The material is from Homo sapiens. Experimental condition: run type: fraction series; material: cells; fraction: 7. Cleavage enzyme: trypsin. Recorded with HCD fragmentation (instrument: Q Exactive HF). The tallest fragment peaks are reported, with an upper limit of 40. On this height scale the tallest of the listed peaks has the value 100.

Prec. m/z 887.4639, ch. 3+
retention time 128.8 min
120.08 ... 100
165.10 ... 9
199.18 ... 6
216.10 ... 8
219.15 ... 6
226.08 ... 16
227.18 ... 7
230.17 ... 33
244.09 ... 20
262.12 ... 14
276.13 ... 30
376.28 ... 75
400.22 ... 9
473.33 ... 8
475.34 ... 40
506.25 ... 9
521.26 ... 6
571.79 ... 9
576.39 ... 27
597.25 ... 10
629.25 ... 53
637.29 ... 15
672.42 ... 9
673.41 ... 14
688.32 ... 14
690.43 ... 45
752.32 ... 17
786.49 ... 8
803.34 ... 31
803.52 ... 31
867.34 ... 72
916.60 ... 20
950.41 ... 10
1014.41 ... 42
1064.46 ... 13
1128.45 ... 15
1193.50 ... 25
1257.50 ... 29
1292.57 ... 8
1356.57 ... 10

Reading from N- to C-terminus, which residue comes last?
That is lysine (K).

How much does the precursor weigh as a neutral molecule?
2659.370 Da, found by subtracting 1.00728 from the m/z and multiplying the difference by 3.

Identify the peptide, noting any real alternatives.
(tmt)-M(ox)EMDDFNEVFQILLNTVK(tmt) (confidence 95%)

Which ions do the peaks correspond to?
376.28 → y(1) +K(tmt)
475.34 → y(2) +V
576.39 → y(3) +T
690.43 → y(4) +N
803.52 → y(5) +L
916.60 → y(6) +L
506.25 → b(2) +(tmt)-M(ox)E
637.29 → b(3) +M
752.32 → b(4) +D
867.34 → b(5) +D
1014.41 → b(6) +F
1128.45 → b(7) +N
1257.50 → b(8) +E
1356.57 → b(9) +V
672.42 → y(4)-H2O
673.41 → y(4)-NH3
786.49 → y(5)-NH3
688.32 → b(4)-CH4SO
803.34 → b(5)-CH4SO
950.41 → b(6)-CH4SO
1064.46 → b(7)-CH4SO
1193.50 → b(8)-CH4SO
1292.57 → b(9)-CH4SO
199.18 → IL-CO internal
216.10 → NT internal
226.08 → NE-H2O internal
227.18 → IL internal
244.09 → NE internal
262.12 → FN internal
276.13 → FQ internal
120.08 → imm(F)
230.17 → cleaved tag